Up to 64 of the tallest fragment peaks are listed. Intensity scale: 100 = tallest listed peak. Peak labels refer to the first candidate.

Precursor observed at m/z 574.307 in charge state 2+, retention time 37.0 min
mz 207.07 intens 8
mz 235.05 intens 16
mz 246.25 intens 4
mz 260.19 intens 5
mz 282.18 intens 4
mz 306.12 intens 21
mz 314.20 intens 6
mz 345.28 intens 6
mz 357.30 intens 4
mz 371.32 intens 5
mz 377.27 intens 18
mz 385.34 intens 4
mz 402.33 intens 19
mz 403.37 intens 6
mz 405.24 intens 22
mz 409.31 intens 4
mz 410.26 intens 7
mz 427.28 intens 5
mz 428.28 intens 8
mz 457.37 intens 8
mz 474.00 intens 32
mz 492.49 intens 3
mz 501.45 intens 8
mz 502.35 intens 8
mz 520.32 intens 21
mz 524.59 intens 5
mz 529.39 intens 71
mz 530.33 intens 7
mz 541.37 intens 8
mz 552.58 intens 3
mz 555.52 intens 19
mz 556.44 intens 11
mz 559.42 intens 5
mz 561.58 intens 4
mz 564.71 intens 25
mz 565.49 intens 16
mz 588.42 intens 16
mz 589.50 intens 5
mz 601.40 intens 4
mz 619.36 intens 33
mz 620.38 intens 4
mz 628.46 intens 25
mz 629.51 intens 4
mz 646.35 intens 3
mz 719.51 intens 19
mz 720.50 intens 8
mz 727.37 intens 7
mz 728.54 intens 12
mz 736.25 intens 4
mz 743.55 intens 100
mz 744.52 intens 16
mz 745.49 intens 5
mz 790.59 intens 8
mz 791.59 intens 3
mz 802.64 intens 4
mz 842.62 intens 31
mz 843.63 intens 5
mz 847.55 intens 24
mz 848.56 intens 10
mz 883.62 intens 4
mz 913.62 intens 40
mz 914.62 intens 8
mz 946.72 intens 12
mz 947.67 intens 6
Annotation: y3 = 345.28, y5 = 529.39, y6 = 628.46, y7 = 743.55, y8 = 842.62, y9 = 913.62, y9²⁺ = 457.37, b2 = 235.05, b3 = 306.12, b4 = 405.24, b5 = 520.32, b6 = 619.36, b6-H2O = 601.40, a4 = 377.27, y5 isotope = 530.33, b6 isotope = 620.38, y6 isotope = 629.51, y7 isotope = 744.52, y8 isotope = 843.63, y9 isotope = 914.62
First choice: YAAVDVPSGIR
Assignment confidence: 0.99
Molecular formula: C51H82N14O16
Monoisotopic mass: 1146.6033 Da
Intensity explained: 55%
Cleavages seen: 6 of 10
Neutral mass: 1146.599 Da
Order not shown by the fragments: Y1-A2, P7-S8, G9-R11

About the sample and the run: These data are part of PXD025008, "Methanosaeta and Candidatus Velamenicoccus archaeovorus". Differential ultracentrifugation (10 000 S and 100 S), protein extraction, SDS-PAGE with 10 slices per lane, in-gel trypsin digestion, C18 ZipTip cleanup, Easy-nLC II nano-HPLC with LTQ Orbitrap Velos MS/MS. Sample details: run type: fraction series; organism: Methanosaeta and Candidatus Velamenicoccus archaeovorus (enrichment culture); material: cells; medium: methanogenic medium with limonene as carbon source; fraction: gel slice 10. Proteins were digested with trypsin. Fragmentation by CID; spectra measured on LTQ Orbitrap Velos. Expect fragment mass errors of up to 0.5 m/z.